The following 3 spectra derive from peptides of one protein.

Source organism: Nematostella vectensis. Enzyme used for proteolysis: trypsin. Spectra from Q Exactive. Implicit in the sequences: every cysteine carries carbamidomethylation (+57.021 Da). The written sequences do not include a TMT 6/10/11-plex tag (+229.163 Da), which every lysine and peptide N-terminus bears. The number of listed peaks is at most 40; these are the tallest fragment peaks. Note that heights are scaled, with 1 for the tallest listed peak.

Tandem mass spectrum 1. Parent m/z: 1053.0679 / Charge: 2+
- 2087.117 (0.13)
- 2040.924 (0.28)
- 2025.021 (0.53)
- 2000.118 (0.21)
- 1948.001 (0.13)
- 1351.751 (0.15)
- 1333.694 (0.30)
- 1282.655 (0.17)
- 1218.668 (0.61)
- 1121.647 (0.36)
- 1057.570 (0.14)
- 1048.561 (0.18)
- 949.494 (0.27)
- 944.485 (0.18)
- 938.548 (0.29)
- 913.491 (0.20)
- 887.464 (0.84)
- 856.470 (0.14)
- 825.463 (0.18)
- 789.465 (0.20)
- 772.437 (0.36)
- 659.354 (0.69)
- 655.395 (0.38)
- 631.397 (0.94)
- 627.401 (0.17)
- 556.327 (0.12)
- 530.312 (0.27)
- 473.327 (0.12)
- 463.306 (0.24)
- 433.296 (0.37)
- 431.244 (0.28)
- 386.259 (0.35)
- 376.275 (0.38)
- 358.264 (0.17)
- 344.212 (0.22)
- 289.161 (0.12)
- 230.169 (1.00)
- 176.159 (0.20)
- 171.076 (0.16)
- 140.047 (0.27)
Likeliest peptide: NSVELN[Deamidated]GIVCGTPASK 99%
Identified fragments: 230.169 is cleaved tag, 344.212 is b1+, 358.264 is y1-H2O+, 376.275 is y1+, 431.244 is b2+, 463.306 is y2+, 530.312 is b3+, 631.397 is y4+, 659.354 is b4+, 772.437 is b5+, 789.465 is y6+, 887.464 is b6+, 944.485 is b7+, 949.494 is y7+, 1048.561 is y8+, 1057.570 is b8+, 1218.668 is y10+, 1333.694 is y11+

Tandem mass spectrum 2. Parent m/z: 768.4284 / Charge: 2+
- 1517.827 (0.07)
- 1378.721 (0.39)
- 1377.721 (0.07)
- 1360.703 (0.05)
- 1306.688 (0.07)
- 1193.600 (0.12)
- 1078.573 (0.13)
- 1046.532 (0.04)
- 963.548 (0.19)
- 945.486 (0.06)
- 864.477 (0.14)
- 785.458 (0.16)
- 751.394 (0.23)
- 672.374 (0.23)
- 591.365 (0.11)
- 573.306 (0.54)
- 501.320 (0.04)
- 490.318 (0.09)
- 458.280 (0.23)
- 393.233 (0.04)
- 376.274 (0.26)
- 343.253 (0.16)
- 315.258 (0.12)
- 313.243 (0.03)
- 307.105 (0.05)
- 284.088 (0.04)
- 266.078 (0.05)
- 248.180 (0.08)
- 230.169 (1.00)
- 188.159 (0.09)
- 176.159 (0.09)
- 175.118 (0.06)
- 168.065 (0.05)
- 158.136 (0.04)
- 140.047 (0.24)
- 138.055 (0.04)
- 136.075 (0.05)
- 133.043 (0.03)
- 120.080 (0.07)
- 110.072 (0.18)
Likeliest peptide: IDDVICTNK 99%
Identified fragments: 133.043 is Imm-C(cam), 230.169 is cleaved tag, 315.258 is a1+, 343.253 is b1+, 376.274 is y1+, 458.280 is b2+, 490.318 is y2+, 573.306 is b3+, 591.365 is y3+, 672.374 is b4+, 751.394 is y4+, 785.458 is b5+, 864.477 is y5+, 945.486 is b6+, 963.548 is y6+, 1046.532 is b7+, 1078.573 is y7+, 1193.600 is y8+

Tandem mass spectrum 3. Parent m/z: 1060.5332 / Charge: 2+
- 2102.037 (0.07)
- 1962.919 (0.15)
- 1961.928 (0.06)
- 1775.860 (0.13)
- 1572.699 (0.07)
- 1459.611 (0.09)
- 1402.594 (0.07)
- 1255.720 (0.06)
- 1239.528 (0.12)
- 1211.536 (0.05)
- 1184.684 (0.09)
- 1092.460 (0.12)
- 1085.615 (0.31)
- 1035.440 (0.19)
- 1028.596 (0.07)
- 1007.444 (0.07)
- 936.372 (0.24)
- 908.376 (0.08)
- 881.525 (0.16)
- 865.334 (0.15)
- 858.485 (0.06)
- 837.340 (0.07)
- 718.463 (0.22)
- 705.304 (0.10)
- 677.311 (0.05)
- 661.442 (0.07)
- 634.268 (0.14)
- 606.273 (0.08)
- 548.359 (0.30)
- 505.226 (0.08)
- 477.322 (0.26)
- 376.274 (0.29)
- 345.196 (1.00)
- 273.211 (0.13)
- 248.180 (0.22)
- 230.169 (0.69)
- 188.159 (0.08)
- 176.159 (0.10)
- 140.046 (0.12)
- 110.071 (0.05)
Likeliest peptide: N[Deamidated]CEACAVGFYGIATK 99%
Identified fragments: 230.169 is cleaved tag, 345.196 is b1+, 376.274 is y1+, 477.322 is y2+, 505.226 is b2+, 548.359 is y3+, 606.273 is a3+, 634.268 is b3+, 661.442 is y4+, 677.311 is a4+, 705.304 is b4+, 718.463 is y5+, 837.340 is a5+, 865.334 is b5+, 881.525 is y6+, 908.376 is a6+, 936.372 is b6+, 1007.444 is a7+, 1028.596 is y7+, 1035.440 is b7+, 1085.615 is y8+, 1092.460 is b8+, 1184.684 is y9+, 1211.536 is a9+, 1239.528 is b9+, 1255.720 is y10+, 1402.594 is b10+, 1459.611 is b11+, 1572.699 is b12+, 1775.860 is y14+

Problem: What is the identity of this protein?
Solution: Laminin subunit beta-1 (NEMVEDRAFT_v1g187372, A7S9X8).